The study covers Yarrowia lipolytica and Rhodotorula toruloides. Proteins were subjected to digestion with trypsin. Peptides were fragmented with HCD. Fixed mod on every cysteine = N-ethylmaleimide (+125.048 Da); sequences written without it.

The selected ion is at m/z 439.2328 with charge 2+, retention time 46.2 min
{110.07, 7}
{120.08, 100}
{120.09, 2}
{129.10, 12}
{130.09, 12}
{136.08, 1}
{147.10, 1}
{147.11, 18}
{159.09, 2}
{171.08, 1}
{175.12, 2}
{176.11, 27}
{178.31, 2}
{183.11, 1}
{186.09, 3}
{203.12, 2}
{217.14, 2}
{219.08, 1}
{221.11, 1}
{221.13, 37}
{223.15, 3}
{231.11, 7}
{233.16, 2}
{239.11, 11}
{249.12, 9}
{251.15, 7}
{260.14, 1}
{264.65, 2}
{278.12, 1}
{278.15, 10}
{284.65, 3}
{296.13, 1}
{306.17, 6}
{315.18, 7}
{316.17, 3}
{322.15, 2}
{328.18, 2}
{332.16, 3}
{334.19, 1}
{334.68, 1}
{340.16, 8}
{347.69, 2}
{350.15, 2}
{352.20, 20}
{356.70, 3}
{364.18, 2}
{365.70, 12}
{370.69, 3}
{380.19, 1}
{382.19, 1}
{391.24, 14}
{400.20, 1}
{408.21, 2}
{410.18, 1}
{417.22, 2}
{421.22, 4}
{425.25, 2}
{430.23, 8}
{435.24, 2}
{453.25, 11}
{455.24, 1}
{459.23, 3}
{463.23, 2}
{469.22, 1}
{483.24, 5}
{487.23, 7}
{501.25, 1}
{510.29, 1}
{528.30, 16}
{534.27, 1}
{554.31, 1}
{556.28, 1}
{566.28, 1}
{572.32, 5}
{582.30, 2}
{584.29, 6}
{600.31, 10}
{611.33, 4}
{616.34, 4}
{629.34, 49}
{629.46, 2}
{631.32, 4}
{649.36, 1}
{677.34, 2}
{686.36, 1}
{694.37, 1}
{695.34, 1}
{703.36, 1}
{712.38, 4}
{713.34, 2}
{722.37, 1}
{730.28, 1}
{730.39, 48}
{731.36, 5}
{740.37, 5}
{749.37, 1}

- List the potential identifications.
  FTTHLMK (firm)

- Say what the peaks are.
    110.07 H immonium
  120.08 F immonium
  129.10 y1-H2O+
  130.09 y1-NH3+
  147.11 y1+
  221.13 a2+
  223.15 internal HL-CO
  231.11 b2-H2O+
  239.11 internal TH
  249.12 b2+
  251.15 internal HL
  260.14 y2-H2O+
  264.65 y4++
  278.15 y2+
  306.17 y5-H2O++
  315.18 y5++
  322.15 internal TTH-H2O
  332.16 b3-H2O+
  334.19 internal THL-H2O
  340.16 internal TTH
  352.20 internal THL
  356.70 y6-H2O++
  365.70 y6++
  391.24 y3+
  430.23 precursor-H2O++
  453.25 internal TTHL
  459.23 a4+
  469.22 b4-H2O+
  483.24 internal THLM
  487.23 b4+
  510.29 y4-H2O+
  528.30 y4+
  572.32 a5+
  582.30 b5-H2O+
  600.31 b5+
  611.33 y5-H2O+
  629.34 y5+
  703.36 a6+
  712.38 y6-H2O+
  713.34 b6-H2O+
  730.39 y6+
  731.36 b6+